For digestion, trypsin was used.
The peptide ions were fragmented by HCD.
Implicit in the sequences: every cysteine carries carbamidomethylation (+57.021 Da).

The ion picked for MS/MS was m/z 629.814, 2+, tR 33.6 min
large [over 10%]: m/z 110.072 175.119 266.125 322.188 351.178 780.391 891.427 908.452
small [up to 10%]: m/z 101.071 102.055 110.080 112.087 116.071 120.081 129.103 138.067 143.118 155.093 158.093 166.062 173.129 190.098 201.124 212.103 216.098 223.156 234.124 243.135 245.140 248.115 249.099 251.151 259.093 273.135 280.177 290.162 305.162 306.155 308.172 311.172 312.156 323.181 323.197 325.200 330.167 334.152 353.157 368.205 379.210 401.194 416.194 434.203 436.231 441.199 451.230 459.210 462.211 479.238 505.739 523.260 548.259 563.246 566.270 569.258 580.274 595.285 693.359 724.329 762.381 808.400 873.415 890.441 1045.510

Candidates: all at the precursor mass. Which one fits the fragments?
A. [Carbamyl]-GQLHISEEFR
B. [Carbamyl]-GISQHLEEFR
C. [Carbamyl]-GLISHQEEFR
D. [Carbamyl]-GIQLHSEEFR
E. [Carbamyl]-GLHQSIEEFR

Candidate E. Matched b and y ions: 8 for A, 9 for B, 7 for C, 8 for D and 13 for E.

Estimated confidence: high
Annotated peaks: imm(Q) (101.071); imm(E) (102.055); imm(H) (110.072); imm(R-NH3) (112.087); imm(F) (120.081); y1-NH3 (158.093); SI-CO internal (173.129); y1 (175.119); SI internal (201.124); QS internal (216.098); LH-CO internal (223.156); IE internal (243.135); LH internal (251.151); EE internal (259.093); HQ internal (266.125); y2-NH3 (305.162); SIE-H2O internal (312.156); y2 (322.188); a3 (323.181); SIE internal (330.167); b3 (351.178); HQS internal (353.157); LHQ internal (379.210); y3-NH3 (434.203); y3 (451.230); SIEE internal (459.210); b4-NH3 (462.211); b4 (479.238); y8^2 (523.260); b5-H2O (548.259); y4-NH3 (563.246); b5 (566.270); y4 (580.274); y5 (693.359); y6-H2O (762.381); y6 (780.391); b7 (808.400); y7-H2O (890.441); y7-NH3 (891.427); y7 (908.452); y8 (1045.510)